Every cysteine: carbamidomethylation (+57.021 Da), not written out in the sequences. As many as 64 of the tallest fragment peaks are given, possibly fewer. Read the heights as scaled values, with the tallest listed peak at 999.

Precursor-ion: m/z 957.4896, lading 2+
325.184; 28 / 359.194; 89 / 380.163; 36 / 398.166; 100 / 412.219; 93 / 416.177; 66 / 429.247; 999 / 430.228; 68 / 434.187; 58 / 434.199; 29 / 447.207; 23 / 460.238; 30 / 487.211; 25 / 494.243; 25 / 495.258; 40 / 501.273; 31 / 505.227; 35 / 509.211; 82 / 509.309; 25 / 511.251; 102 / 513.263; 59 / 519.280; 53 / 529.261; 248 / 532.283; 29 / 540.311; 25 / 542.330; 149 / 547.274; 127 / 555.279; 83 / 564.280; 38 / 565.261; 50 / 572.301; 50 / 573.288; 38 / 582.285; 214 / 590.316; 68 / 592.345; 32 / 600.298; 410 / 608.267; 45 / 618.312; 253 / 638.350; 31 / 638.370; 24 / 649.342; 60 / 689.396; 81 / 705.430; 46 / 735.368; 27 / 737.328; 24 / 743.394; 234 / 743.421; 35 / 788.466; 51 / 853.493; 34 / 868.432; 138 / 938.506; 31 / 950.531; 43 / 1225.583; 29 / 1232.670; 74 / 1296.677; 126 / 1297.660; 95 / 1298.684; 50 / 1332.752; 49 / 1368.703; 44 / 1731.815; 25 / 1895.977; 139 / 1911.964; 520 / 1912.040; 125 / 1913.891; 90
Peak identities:
ion	m/z
y4	429.247
y5	542.330
y6	689.396
y7	788.466
y11	1296.677
b5	434.187
b6	547.274
b7	618.312
b12	1225.583
y4-NH3	412.219
y11-CH4SO	1232.670
b5-H2O	416.177
b6-H2O	529.261
a6	519.280
a7	590.316
internal SGTL	359.194
internal PM(+15.99)TY	509.211
Potential peptides: {"STSGTLAPM(+15.99)TYVFIPANK": 0.90}
Calculated monoisotopic mass: 1912.9605 Da; Precursor error: +2.2 ppm; Share of listed intensity explained: 43%; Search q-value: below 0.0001; Protein match: Phosphonates-binding protein (CCNA_00367, A0A0H3C4D8); Species: Caulobacter vibrioides

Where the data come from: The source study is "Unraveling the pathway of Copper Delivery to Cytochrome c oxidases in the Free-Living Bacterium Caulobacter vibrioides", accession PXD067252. The analysed material came from Caulobacter vibrioides NA1000. Proteolytic enzyme: trypsin. The instrument used was timsTOF Pro.